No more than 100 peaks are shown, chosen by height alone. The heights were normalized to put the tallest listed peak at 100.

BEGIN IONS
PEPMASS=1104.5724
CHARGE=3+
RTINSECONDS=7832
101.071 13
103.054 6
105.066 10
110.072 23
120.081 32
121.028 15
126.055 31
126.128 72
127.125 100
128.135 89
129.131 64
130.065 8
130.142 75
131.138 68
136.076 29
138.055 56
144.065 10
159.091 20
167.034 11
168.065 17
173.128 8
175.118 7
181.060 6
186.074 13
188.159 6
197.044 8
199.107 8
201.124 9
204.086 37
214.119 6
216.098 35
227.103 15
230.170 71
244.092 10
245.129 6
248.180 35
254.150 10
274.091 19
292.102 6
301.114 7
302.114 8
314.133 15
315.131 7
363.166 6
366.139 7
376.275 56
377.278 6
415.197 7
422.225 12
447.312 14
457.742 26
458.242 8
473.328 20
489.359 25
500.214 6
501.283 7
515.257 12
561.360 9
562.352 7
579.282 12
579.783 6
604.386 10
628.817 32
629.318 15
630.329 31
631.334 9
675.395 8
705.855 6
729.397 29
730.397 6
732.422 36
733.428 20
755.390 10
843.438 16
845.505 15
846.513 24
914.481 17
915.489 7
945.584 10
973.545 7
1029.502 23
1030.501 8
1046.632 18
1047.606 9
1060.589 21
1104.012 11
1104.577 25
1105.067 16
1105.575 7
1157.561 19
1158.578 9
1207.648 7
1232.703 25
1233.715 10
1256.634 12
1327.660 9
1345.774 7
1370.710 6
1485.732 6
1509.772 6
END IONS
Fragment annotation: 376.28 (y1 +K[TMT6plex]), 447.31 (y2 +A), 561.36 (y3 +N), 675.40 (y4 +N), 732.42 (y5 +G), 845.51 (y6 +L), 973.55 (y7 +Q), 1060.59 (y8 +S), 1207.65 (y9 +F), 1370.71 (y10 +Y), 1485.73 (y11 +D), 501.28 (b3 +[TMT6plex]-AEA), 630.33 (b4 +E), 729.40 (b5 +V), 843.44 (b6 +N), 914.48 (b7 +A), 1029.50 (b8 +D), 1157.56 (b9 +Q), 1256.63 (b10 +V), 1327.66 (b11 +A), 1509.77 (b13-H2O), 301.11 (int. NAD), 315.13 (int. ADQ), 363.17 (int. FSQ), 415.20 (int. IWD), 101.07 (immonium Q), 120.08 (immonium F), 136.08 (immonium Y), 159.09 (immonium W), 230.17 (whole tag), 126.13 (reporter), 127.13 (reporter), 128.14 (reporter), 129.13 (reporter), 130.14 (reporter), 131.14 (reporter), 377.28 (y1 iso1), 631.33 (b4 iso1), 730.40 (b5 iso1), 733.43 (y5 iso1), 915.49 (b7 iso1), 1030.50 (b8 iso1)
Proposed peptide: [TMT6plex]-AEAEVNADQVATVIWDYFSQLGNNAK[TMT6plex]
Reliability: 99%
Next best: none
Modifications: a TMT 6/10/11-plex tag on the N-terminus and a TMT 6/10/11-plex tag on K26; Formula: C142[13C]8H229N35[15N]2O47; Monoisotopic mass: 3310.6876 Da; Protein: Apolipoprotein A-IV (APOA4, Q32PJ2); Taxon: Bos taurus

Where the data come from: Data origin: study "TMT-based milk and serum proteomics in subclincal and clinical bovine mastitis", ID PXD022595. The sample was obtained from Bos taurus. Proteins were proteolysed with trypsin. MS/MS acquired on Q Exactive.